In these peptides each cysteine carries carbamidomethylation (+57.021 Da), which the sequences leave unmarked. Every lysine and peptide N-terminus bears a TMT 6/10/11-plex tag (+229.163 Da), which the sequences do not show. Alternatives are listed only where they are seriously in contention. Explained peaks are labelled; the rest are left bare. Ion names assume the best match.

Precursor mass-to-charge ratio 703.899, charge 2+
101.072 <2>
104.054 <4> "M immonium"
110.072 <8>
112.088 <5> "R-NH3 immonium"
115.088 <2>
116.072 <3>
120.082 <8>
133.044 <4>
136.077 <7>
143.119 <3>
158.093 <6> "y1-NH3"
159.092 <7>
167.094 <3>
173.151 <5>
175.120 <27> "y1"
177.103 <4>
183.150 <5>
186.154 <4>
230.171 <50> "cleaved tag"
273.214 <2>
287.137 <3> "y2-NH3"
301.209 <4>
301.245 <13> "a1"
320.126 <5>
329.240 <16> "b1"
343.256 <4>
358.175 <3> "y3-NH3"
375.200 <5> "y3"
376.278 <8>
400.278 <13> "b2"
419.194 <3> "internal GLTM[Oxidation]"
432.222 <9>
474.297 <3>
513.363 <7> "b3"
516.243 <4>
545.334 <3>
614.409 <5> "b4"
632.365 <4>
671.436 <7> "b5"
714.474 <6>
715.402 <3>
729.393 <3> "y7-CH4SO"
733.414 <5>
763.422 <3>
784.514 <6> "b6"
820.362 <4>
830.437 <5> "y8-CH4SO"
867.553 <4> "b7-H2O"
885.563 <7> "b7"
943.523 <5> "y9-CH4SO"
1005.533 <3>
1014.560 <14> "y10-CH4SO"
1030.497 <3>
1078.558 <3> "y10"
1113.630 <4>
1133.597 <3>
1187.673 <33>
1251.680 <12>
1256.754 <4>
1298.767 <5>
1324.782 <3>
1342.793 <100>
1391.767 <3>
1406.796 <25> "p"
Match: VALTGLTM[Oxidation]AER - 99%
PTMs: oxidation on M8
Formula: C57[13C]4H108N15[15N]O19S
Calculated monoisotopic mass: 1405.7802 Da
Measured neutral mass: 1405.783 Da
Residues the ladder does not order: A9-E10

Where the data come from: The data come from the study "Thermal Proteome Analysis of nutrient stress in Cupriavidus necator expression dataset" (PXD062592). The sample material stems from Cupriavidus necator H16. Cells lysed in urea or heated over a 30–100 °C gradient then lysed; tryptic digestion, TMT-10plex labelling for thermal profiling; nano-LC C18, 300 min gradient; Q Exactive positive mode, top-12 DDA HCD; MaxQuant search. Sample conditions: strain: H16; material: cells. The protease used was trypsin. The instrument was Q Exactive. Processing: isotope clusters collapsed and converted to charge 1; other peaks left as measured.